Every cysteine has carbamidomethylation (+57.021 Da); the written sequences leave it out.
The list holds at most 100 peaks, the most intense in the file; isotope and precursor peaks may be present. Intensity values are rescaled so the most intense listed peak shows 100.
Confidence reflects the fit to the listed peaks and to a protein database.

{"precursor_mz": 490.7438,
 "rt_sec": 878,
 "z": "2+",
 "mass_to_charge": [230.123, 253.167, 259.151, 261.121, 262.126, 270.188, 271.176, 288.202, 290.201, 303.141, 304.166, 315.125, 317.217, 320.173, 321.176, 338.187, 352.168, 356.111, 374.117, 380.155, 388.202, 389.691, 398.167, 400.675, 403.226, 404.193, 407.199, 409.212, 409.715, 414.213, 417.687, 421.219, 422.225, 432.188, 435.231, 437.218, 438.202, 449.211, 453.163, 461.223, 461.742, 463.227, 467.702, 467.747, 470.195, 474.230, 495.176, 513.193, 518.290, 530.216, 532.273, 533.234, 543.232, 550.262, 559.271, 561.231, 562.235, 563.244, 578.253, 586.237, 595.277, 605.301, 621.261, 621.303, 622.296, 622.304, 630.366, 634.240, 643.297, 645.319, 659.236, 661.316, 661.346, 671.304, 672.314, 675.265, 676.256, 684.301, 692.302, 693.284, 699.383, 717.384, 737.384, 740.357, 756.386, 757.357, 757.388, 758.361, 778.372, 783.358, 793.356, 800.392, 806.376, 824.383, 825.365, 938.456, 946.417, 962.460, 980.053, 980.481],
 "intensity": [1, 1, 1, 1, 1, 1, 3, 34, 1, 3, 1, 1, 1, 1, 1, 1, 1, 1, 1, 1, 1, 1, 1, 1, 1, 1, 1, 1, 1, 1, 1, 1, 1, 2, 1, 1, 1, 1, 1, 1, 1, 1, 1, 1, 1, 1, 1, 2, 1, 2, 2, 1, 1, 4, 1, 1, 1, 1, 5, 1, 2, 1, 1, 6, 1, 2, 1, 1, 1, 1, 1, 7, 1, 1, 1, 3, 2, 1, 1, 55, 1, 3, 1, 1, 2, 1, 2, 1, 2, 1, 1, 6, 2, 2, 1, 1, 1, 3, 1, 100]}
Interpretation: YREEDLR 99%
Mods: none
Molecular formula: C41H65N13O15
Monoisotopic mass: 979.4723 Da
Explained intensity: 80%
Bonds covered: 6 of 6
Organism: Caulobacter vibrioides
Measured neutral mass: 979.473 Da
Fragment assignments: 288.202 y2; 403.226 y3; 532.273 y4; 661.316 y5; 409.212 y6(2+); 320.173 b2; 449.211 b3; 578.253 b4; 693.284 b5; 806.376 b6; 271.176 y2-17; 643.297 y5-18; 800.392 y6-17; 303.141 b2-17; 432.188 b3-17; 561.231 b4-17; 675.265 b5-18; 676.256 b5-17; 421.219 a3; 550.262 a4; 778.372 a6; 980.481 precursor; 356.111 internal EED-18; 374.117 internal EED; 530.216 internal REED; 562.235 b4-17+i; 563.244 b4-17+2i

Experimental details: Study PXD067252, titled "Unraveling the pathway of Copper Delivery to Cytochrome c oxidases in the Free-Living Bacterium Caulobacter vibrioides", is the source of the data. Species sampled: Caulobacter vibrioides NA1000. Sample conditions: strain: NA1000; material: whole cells. Peptides were produced with trypsin as the protease. MS used: timsTOF Pro.